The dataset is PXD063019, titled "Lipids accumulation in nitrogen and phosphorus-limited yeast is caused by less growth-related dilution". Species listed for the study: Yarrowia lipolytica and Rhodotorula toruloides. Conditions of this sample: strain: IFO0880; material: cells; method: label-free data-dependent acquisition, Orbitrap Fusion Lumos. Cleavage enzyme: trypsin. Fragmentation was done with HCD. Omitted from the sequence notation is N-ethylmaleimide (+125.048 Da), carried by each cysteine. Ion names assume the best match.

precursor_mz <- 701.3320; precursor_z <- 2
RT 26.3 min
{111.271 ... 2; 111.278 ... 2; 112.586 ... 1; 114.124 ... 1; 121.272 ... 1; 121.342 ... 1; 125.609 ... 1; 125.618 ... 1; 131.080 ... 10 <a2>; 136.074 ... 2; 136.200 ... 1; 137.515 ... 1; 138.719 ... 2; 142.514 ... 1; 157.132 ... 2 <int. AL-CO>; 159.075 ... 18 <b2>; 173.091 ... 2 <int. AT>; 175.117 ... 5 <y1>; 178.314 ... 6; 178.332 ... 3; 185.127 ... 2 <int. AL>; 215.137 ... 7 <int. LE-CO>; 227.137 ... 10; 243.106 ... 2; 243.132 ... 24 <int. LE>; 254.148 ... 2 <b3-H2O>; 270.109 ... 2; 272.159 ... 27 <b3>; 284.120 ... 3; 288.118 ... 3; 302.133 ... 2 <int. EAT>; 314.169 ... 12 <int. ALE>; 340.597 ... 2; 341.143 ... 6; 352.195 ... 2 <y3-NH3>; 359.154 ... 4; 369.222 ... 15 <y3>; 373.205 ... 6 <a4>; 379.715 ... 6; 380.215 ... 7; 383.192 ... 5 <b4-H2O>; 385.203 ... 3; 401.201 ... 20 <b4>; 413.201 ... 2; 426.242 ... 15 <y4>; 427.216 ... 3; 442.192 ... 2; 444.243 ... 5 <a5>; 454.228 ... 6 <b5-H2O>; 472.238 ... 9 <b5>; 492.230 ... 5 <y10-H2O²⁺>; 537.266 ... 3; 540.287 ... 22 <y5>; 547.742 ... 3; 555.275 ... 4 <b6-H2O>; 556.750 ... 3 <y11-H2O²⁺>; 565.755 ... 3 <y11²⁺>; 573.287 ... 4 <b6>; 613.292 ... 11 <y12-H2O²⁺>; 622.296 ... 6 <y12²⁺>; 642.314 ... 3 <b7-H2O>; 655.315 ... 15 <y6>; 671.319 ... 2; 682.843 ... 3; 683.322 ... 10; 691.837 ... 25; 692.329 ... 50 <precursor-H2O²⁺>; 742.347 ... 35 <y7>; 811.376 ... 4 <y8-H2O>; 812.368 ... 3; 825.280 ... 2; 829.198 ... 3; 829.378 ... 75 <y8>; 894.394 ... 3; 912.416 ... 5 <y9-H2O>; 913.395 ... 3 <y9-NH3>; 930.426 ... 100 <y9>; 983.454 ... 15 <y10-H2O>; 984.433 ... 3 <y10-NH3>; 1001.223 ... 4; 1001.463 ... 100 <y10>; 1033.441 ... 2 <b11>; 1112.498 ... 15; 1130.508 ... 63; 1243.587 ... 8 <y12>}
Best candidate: SALEATSSDNGPPR
Probability: 99%
Modifications: none
Calculated monoisotopic mass: 1400.6532 Da
Explained intensity: 75%
Cleavages seen: 11 of 13
Observed mass: 1400.649 Da
Order not fixed by the main ion series: S1-A2